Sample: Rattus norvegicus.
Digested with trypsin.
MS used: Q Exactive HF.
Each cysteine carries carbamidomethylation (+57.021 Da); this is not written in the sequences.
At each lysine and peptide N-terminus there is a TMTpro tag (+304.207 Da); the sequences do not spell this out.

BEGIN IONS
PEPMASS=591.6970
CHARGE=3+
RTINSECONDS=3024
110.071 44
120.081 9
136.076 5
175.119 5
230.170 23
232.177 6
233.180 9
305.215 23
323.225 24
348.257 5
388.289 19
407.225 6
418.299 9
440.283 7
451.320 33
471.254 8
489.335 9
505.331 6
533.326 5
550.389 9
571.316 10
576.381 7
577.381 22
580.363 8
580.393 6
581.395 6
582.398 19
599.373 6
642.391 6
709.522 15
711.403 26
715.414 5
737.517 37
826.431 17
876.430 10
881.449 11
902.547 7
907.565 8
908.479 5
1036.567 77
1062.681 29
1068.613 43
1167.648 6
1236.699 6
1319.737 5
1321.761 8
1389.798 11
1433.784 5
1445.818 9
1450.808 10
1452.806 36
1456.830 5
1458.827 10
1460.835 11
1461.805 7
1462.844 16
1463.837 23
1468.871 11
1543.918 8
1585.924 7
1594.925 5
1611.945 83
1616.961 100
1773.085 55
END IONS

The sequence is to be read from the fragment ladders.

A precursor at m/z 591.6970 with charge 3+ means a neutral mass of 1772.069 Da.

y ions, from the C-terminus, starting at water plus a proton (19.018):
y1 451.320: +432.302 = K(+304.21)
y2 580.363: +129.043 = E
y3 711.403: +131.040 = M
y4 826.431: +115.028 = D
y6 1036.567: +210.136 = a gap that fits L/I + P (order open)
From: last y ion; to: whole peptide (MH+); difference: 736.51 = K(+304.21) with the terminal +304.21

The b series is read from the N-terminus and starts from a proton (1.007):
b1 737.517: +736.510 = K(+304.21) with the terminal +304.21
b 1062.681: +325.164 = residues left unassigned
MH+ less water exceeds the last b ion by 692.38, corresponding to residues left unassigned

So far the sequence reads K[210.136]DMEK, with masses in place of the unread parts.

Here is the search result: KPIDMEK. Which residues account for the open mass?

210.136: PI, 210.137 by calculation
Calculated mass 1772.069 Da; observed 1772.069 Da.

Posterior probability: 99%
Peak annotations: 451.320 [y_1], 580.363 [y_2], 711.403 [y_3], 826.431 [y_4], 1036.567 [y_6], 737.517 [b_1], 1062.681 [b_4], 709.522 [a_1], 1773.085 [precursor], 305.215 [whole tag]